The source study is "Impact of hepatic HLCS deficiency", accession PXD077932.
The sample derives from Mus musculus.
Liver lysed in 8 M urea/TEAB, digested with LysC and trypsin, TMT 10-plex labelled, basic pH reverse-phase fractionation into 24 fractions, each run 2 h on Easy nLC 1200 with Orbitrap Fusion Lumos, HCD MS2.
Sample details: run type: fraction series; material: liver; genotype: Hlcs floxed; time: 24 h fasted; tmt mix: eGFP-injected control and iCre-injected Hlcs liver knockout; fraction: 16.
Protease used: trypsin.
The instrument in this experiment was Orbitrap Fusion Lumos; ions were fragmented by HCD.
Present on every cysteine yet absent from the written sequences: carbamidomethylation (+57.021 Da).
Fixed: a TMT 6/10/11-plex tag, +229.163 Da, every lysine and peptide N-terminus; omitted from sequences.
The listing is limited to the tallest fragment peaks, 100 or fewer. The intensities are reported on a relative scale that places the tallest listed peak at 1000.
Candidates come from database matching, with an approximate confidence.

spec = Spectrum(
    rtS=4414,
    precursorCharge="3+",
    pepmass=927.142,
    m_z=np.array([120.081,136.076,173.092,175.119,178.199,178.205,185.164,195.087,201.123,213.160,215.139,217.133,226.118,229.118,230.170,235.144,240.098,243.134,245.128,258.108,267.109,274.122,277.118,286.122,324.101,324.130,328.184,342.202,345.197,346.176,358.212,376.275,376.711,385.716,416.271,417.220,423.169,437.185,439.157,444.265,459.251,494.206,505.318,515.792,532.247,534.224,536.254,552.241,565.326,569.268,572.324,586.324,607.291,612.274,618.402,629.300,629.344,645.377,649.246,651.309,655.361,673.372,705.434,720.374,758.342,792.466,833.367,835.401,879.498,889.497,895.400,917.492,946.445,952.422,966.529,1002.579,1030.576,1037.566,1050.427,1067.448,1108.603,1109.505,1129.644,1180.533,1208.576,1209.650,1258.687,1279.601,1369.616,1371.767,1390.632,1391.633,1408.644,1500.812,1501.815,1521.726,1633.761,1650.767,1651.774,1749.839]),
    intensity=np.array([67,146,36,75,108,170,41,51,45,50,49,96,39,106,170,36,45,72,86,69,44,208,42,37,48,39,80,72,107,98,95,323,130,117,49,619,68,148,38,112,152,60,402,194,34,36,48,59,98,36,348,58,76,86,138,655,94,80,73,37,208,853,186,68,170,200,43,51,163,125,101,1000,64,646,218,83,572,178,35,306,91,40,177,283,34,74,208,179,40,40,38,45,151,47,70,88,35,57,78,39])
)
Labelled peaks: 175.119 = y_1; 417.220 = y_4; 532.247 = y_5; 629.300 = y_6; 758.342 = y_7; 895.400 = y_8; 952.422 = y_9; 1067.448 = y_10; 534.224 = y_10²⁺; 1180.533 = y_11; 1279.601 = y_12; 1408.644 = y_13; 1521.726 = y_14; 1650.767 = y_15; 1749.839 = y_16; 345.197 = b_1; 444.265 = b_2; 572.324 = b_3; 673.372 = b_4; 917.492 = b_6; 1030.576 = b_7; 1129.644 = b_8; 1258.687 = b_9; 1371.767 = b_10; 1500.812 = b_11; 612.274 = y_6-NH3; 1050.427 = y_10-NH3; 1390.632 = y_13-H2O; 655.361 = b_4-H2O; 416.271 = a_2; 645.377 = a_4; 889.497 = a_6; 1002.579 = a_7; 185.164 = LV-CO internal; 195.087 = GH internal; 201.123 = VE-CO internal; 213.160 = LV internal; 215.139 = EL-CO internal; 217.133 = PF-CO internal; 229.118 = VE internal; 243.134 = EL internal; 245.128 = PF internal; 267.109 = HE internal; 324.130 = GHE internal; 328.184 = VLD internal; 342.202 = LVE internal; 346.176 = TPF internal; 358.212 = PFL internal; 439.157 = DGHE internal; 586.324 = PFLVE internal; 120.081 = imm F; 230.170 = intact tag; 1391.633 = y_13-H2O isotope; 1501.815 = b_11 isotope; 1651.774 = y_15 isotope
What it could be:
1. DVQTPFLVELEVLDGHEPDGGQR (confidence 0.99)
Modifications: only the fixed ones; Elemental formula: C119[13C]4H192N31[15N]O41; Monoisotopic mass: 2778.4027 Da; Intensity explained: 66%; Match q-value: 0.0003; Source protein: Acyl-coenzyme A thioesterase 2, mitochondrial (Acot2, Q9QYR9)